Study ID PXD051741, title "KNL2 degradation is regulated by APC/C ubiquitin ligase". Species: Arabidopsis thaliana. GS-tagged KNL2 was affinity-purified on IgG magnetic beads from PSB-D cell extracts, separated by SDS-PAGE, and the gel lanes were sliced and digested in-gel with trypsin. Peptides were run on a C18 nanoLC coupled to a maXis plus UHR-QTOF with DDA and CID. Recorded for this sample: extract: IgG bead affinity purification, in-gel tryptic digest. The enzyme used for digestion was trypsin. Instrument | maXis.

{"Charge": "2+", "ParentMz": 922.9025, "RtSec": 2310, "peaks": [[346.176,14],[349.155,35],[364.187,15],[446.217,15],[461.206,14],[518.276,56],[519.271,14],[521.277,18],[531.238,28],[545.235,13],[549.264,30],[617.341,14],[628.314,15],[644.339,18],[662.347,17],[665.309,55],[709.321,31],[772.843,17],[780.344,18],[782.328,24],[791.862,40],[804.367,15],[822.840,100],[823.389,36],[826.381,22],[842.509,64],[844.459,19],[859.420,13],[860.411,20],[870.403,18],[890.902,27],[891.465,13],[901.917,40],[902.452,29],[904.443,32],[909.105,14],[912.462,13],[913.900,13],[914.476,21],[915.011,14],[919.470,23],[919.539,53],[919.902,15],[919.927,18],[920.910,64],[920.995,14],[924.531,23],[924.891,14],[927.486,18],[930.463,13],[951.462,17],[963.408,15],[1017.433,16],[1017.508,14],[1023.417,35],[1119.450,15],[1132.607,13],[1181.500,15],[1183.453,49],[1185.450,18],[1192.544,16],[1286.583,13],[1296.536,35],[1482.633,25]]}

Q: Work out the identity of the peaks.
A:
m/z 518.276: y4
m/z 665.309: y5
m/z 780.344: y6
m/z 1023.417: y8
m/z 1183.453: y9
m/z 1296.536: y10
m/z 822.840: y13^2
m/z 364.187: b3
m/z 549.264: b5
m/z 662.347: b6
m/z 1119.450: y9-CH4SO
m/z 346.176: b3-H2O
m/z 644.339: b6-H2O
m/z 804.367: b7-H2O
m/z 890.902: parent-CH4SO^2
m/z 913.900: parent-H2O^2

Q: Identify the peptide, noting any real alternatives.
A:
#1 SIYGQLC[Carbamidomethyl]QDDM[Oxidation]PM[Oxidation]VR - firm

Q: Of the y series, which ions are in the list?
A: y4, y5, y6, y8, y9, y10 and y13.

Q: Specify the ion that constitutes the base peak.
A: m/z 822.840 is labelled y13^2, which refers to the last 13 residues (YGQLCQDDMPMVR), charge 2+.